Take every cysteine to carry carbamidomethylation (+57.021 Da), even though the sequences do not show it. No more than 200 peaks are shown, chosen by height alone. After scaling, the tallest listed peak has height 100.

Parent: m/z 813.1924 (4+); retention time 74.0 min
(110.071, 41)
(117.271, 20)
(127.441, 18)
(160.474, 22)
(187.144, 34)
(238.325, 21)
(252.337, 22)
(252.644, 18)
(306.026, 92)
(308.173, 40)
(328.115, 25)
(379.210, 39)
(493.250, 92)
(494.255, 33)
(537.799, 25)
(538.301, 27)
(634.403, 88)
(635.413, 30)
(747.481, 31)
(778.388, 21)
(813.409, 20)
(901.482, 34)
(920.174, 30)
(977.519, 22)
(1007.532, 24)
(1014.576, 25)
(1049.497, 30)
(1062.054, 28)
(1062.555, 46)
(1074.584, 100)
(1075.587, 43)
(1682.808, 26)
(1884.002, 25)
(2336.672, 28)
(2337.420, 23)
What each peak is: {"634.403": "y5", "747.481": "y6 +L", "1074.584": "y9 +PDD", "537.799": "y9^2", "1062.054": "y19^2", "308.173": "b3 +AVH", "379.210": "b4 +A", "493.250": "b5 +N", "901.482": "b9", "1014.576": "b10 +L", "328.115": "int DPD", "635.413": "int PPTLLL", "110.071": "H immonium", "494.255": "b5 M+1", "538.301": "y9^2 M+1", "1062.555": "y19^2 M+1", "1075.587": "y9 M+1"}
First choice: AVHANPPTLLLPVAHMLEVGDPDDLAFLRK - very likely
Mods: none
Chemical formula: C148H237N39O41S
Monoisotopic mass: 3248.7380 Da
Intensity explained: 60%
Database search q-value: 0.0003
Protein match: Mannosyl-oligosaccharide glucosidase (MOGS, Q13724)
Position in protein: 507-536
Organism: Homo sapiens

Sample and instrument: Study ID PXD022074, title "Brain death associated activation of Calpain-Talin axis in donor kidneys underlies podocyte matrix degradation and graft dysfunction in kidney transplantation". The material is from Homo sapiens. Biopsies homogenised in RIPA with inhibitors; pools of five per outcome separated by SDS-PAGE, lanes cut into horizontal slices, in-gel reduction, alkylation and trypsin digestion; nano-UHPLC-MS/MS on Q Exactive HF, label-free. Recorded for this sample: run type: fraction series; material: kidney cortex biopsy, pooled; fraction: gel slice 08. Protease for the digest: trypsin. The measurements were made on Q Exactive HF.